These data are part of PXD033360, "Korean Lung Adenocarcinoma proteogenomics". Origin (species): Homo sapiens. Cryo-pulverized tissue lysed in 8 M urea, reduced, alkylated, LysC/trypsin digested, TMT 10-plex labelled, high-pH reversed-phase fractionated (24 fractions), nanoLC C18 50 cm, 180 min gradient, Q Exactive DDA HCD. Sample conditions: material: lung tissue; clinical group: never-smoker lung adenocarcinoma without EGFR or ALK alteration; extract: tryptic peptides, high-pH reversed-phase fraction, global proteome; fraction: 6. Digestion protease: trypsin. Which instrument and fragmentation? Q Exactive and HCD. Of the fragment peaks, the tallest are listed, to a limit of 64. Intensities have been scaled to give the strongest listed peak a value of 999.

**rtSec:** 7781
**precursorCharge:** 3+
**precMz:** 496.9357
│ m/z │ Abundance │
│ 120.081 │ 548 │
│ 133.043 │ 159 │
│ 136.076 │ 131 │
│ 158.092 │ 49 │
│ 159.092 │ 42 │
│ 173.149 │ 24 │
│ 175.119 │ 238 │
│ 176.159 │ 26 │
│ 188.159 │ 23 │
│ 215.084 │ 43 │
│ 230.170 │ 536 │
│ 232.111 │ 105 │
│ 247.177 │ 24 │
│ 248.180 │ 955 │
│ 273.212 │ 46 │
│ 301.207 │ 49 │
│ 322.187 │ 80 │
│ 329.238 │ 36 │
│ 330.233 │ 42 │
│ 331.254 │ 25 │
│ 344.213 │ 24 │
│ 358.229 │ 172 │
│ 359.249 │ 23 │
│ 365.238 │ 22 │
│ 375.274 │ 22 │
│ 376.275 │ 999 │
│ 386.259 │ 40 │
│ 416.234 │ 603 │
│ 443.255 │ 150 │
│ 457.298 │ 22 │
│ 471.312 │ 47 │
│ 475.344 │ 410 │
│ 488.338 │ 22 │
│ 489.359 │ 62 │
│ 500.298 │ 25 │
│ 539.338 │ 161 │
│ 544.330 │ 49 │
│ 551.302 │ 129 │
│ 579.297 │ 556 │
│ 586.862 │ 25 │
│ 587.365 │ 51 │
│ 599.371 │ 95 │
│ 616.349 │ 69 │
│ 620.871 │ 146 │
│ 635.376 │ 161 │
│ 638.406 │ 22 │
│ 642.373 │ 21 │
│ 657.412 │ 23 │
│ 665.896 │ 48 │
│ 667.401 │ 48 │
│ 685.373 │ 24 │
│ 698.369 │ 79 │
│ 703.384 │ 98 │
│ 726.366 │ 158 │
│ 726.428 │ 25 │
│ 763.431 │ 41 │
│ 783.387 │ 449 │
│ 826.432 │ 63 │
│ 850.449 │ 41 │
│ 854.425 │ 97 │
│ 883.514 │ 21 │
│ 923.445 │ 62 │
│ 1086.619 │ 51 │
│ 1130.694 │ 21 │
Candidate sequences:
#1 [+229.1629]-ADYFGAC[+57.0215]VK[+229.1629] (99%)
Chemical formula: C62[13C]8H107N13[15N]2O18S
Precursor mass error: +0.3 ppm
Intensity explained: 60%
Bonds covered: 8 of 8
Organism: Homo sapiens
Precursor neutral mass: 1487.785 Da
Peak annotations: 376.28: y1, 475.34: y2, 635.38: y3, 763.43: y5, 301.21: b1, 416.23: b2, 579.30: b3, 726.37: b4, 783.39: b5, 854.43: b6, 359.25: y1-NH3, 273.21: a1, 551.30: a3, 698.37: a4, 826.43: a6, 120.08: imm F, 133.04: imm C(cam), 136.08: imm Y, 230.17: whole tag